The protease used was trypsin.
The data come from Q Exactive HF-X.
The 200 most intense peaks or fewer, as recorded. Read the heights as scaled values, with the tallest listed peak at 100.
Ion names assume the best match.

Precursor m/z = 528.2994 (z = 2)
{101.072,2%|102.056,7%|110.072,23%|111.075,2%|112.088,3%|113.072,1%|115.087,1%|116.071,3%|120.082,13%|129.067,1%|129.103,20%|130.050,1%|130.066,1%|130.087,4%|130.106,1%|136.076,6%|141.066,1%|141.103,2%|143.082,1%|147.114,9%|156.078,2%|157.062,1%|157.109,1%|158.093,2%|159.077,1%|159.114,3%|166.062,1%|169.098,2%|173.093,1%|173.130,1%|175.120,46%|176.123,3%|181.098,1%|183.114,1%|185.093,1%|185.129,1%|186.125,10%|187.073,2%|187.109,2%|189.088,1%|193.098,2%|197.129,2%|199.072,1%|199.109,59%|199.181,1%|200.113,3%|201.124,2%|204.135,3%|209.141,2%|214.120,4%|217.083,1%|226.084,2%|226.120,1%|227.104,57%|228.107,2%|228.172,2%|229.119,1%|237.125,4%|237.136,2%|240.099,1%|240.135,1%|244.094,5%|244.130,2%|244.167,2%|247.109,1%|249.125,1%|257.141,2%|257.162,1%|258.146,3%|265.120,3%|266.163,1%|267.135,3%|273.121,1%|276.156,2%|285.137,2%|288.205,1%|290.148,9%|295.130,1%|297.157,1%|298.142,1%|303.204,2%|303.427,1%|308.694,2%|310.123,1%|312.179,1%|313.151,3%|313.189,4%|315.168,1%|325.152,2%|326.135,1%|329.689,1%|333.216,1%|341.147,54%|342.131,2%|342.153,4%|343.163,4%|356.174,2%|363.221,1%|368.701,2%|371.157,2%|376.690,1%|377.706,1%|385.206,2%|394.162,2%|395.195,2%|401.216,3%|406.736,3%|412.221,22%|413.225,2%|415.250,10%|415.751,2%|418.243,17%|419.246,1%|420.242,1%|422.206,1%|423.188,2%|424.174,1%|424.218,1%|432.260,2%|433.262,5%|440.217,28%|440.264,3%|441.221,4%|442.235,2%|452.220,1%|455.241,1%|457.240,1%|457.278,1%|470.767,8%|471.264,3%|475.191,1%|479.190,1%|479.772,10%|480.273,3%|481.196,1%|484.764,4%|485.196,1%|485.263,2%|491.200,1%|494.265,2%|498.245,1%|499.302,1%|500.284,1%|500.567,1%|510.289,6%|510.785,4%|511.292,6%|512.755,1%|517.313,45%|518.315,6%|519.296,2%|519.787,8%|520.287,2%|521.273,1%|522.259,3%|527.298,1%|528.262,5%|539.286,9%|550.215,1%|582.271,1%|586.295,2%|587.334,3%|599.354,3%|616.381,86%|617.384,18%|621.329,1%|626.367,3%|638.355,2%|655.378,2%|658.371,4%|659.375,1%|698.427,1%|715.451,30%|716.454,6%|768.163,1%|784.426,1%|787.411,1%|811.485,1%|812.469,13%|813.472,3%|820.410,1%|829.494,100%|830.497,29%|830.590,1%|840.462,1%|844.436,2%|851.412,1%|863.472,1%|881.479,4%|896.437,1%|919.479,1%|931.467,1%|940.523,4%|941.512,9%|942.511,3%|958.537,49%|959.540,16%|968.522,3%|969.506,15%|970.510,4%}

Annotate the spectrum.
175.12 y1 +R, 290.15 y2 +D, 418.24 y3 +K, 517.31 y4 +V, 616.38 y5 +V, 308.69 y5^2+, 715.45 y6 +V, 829.49 y7 +N, 415.25 y7^2+, 958.54 y8 +E, 479.77 y8^2+, 227.10 b2 +PE, 341.15 b3 +N, 440.22 b4 +V, 539.29 b5 +V, 638.36 b6 +V, 881.48 b8 +KD, 157.11 y1-H2O, 158.09 y1-NH3, 273.12 y2-NH3, 401.22 y3-NH3, 499.30 y4-H2O, 500.28 y4-NH3, 599.35 y5-NH3, 698.43 y6-NH3, 811.49 y7-H2O, 812.47 y7-NH3, 406.74 y7-NH3^2+, 940.52 y8-H2O, 941.51 y8-NH3, 470.77 y8-H2O^2+, 422.21 b4-H2O, 423.19 b4-NH3, 521.27 b5-H2O, 522.26 b5-NH3, 621.33 b6-NH3, 863.47 b8-H2O, 199.11 a2, 313.15 a3, 412.22 a4, 511.29 a5, 519.30 parent-H2O^2+, 519.79 parent-NH3^2+, 186.13 int. NV-CO, 214.12 int. NV, 226.08 int. EN-H2O, 228.17 int. VK, 244.09 int. EN, 244.13 int. KD, 313.19 int. NVV, 325.15 int. ENV-H2O, 343.16 int. ENV, 442.24 int. ENVV, 102.06 immonium E, 112.09 immonium R-NH3, 176.12 y1 iso1, 200.11 a2 iso1, 228.11 b2 iso1, 342.15 b3 iso1, 413.23 a4 iso1, 415.75 y7^2+ iso1, 419.25 y3 iso1, 441.22 b4 iso1, 471.26 y8-H2O^2+ iso1, 480.27 y8^2+ iso1, 518.32 y4 iso1, 520.29 parent-NH3^2+ iso1, 617.38 y5 iso1, 716.45 y6 iso1, 813.47 y7-NH3 iso1, 830.50 y7 iso1, 942.51 y8-NH3 iso1, 959.54 y8 iso1

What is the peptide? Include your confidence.
PENVVVKDR, probability 0.99

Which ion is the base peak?
What appears at m/z 829.494 is y7, namely the last 7 residues (NVVVKDR), charge 1+.

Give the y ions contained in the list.
y1, y2, y3, y4, y5, y6, y7 and y8.